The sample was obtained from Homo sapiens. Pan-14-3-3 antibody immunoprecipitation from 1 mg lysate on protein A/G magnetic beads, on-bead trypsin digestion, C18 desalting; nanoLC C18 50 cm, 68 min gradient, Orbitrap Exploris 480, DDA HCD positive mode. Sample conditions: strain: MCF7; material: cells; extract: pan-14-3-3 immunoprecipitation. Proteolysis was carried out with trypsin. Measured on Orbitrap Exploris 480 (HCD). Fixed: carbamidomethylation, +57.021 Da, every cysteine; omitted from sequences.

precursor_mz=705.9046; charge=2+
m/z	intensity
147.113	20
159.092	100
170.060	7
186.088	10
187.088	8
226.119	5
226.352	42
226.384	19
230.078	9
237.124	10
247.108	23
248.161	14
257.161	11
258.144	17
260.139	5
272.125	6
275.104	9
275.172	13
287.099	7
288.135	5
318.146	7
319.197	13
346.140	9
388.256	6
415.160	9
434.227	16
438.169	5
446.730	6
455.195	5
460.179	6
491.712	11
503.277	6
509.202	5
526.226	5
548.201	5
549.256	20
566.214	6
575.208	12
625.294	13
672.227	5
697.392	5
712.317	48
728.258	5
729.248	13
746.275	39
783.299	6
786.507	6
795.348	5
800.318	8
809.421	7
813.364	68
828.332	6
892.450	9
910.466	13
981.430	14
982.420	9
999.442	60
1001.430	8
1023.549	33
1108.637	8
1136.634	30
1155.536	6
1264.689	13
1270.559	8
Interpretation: [Gln->pyro-Glu]-QRLEDLATLIQK, probability 99%
Molecular formula: C62H107N17O20
Calculated mass: 1409.7878 Da
Precursor mass error: +4.8 ppm
Explained intensity: 23%
From protein: Unconventional myosin-Ib (MYO1B, O43795)
Protein's organism: Homo sapiens
Residues whose order the peaks leave open: Q1-D5, L6-A7
Peak annotations: 147.113 is y1, 257.161 is y2-H2O, 258.144 is y2-NH3, 275.172 is y2, 388.256 is y3, 446.730 is b8-H2O^2, 503.277 is b9-H2O^2, 625.294 is b5, 697.392 is p-NH3^2, 786.507 is y7, 809.421 is b7, 892.450 is b8-H2O, 910.466 is b8, 1023.549 is b9, 1108.637 is a10, 1136.634 is b10, 1264.689 is b11